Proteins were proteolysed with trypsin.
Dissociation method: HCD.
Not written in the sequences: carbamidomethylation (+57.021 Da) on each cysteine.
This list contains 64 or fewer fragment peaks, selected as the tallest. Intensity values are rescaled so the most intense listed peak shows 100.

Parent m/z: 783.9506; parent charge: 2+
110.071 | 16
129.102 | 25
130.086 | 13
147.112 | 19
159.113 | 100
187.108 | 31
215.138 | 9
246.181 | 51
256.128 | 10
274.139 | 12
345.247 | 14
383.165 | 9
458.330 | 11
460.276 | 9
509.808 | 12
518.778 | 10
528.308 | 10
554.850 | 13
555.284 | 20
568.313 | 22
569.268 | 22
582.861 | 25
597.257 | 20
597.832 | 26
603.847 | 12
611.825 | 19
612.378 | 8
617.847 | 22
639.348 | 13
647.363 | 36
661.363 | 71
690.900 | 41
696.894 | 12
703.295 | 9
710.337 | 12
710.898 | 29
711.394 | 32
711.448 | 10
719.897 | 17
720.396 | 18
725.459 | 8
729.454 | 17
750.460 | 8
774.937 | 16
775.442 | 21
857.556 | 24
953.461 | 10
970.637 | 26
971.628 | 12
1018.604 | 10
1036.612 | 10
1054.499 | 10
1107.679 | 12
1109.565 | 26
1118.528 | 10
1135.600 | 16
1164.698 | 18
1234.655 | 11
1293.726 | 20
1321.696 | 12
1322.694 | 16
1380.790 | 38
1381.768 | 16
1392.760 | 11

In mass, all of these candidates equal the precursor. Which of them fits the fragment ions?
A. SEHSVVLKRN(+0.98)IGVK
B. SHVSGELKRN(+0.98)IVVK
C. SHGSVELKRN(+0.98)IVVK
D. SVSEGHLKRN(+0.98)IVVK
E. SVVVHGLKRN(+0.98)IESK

D

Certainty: firm
Interpreted peaks:
110.071 imm. H
129.102 y1-H2O
130.086 y1-NH3
147.112 y1
159.113 a2
187.108 b2
246.181 y2
256.128 b3-H2O
274.139 b3
345.247 y3
458.330 y4
555.284 b10++
569.268 a6
582.861 y10++
597.257 b6
611.825 b11++
661.363 b12++
690.900 y12++
710.337 b7
710.898 b13++
711.394 b13++ isotope
729.454 y6
774.937 precursor-H2O++
775.442 precursor-NH3++
857.556 y7
970.637 y8
1107.679 y9
1109.565 b10
1164.698 y10
1293.726 a12
1321.696 b12
1322.694 b12 isotope
1380.790 y12